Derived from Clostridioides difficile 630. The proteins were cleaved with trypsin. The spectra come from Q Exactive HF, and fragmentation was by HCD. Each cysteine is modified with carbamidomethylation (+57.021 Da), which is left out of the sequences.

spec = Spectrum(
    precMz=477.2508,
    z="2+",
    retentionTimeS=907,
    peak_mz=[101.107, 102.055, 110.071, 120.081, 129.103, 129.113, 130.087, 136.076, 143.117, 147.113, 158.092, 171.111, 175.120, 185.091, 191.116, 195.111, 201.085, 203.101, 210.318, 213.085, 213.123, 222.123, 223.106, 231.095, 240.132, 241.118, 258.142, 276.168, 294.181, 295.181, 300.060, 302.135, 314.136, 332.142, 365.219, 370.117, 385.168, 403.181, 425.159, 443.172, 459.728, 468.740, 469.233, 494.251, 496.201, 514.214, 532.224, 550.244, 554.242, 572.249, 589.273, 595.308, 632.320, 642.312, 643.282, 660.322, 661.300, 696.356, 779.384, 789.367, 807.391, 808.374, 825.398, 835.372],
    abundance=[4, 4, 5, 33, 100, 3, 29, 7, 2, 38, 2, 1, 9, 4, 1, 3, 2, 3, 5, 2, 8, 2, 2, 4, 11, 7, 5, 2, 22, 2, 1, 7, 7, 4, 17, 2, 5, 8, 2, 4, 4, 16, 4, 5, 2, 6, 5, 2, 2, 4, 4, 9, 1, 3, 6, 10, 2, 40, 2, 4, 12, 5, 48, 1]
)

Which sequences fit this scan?
KETTEAFK
Estimated confidence: confident, 99%

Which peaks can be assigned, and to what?
a1 at 101.11; imm E at 102.06; imm F at 120.08; y1-18 at 129.10; y1-17 at 130.09; y1 at 147.11; TT-18 internal at 185.09; EA internal at 201.09; TT internal at 203.10; ET internal at 231.10; b2-18 at 240.13; b2-17 at 241.12; b2 at 258.14; y2-18 at 276.17; y2 at 294.18; TEA internal at 302.14; y3 at 365.22; TTEA internal at 403.18; prec-17(2+) at 468.74; y5 at 595.31; a6 at 632.32; b6-18 at 642.31; b6 at 660.32; y6 at 696.36; b7 at 807.39; y7-17 at 808.37; y7 at 825.40

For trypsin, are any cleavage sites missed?
missed=1; after K1.